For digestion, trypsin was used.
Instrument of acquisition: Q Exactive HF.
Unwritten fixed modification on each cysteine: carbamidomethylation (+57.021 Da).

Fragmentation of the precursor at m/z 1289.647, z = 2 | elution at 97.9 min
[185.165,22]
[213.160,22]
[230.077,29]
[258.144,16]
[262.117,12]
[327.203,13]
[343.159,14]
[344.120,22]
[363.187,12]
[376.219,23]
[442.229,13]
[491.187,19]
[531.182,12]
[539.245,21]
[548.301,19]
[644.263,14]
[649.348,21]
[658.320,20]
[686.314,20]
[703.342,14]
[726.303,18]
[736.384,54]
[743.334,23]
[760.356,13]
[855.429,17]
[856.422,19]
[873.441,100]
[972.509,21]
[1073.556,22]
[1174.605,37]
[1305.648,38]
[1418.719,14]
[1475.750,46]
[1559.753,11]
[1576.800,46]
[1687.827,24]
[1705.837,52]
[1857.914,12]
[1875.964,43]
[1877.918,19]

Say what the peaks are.
376.219 -> y3 | 548.301 -> y5 | 649.348 -> y6 | 736.384 -> y7 | 972.509 -> y9 | 1073.556 -> y10 | 1174.605 -> y11 | 1305.648 -> y12 | 1418.719 -> y13 | 1475.750 -> y14 | 1576.800 -> y15 | 1875.964 -> y18 | 213.160 -> b2 | 327.203 -> b3 | 442.229 -> b4 | 703.342 -> b6 | 760.356 -> b7 | 873.441 -> b8 | 1705.837 -> b16 | 258.144 -> y2-NH3 | 1559.753 -> y15-NH3 | 1857.914 -> y18-H2O | 539.245 -> b5-NH3 | 686.314 -> b6-NH3 | 743.334 -> b7-NH3 | 855.429 -> b8-H2O | 856.422 -> b8-NH3 | 1687.827 -> b16-H2O | 185.165 -> a2 | 230.077 -> internal ND | 262.117 -> internal NF | 343.159 -> internal LND | 344.120 -> internal NDN | 491.187 -> internal NDNF

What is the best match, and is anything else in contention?
VLNDNFGIETGLMTTVHSTTATQK
Posterior probability: 99%

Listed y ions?
y3, y5, y6, y7, y9, y10, y11, y12, y13, y14, y15 and y18.

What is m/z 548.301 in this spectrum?
mz=548.301; ion=y5; description=the last 5 residues (TATQK), charge 1+

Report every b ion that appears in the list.
b2, b3, b4, b6, b7, b8 and b16.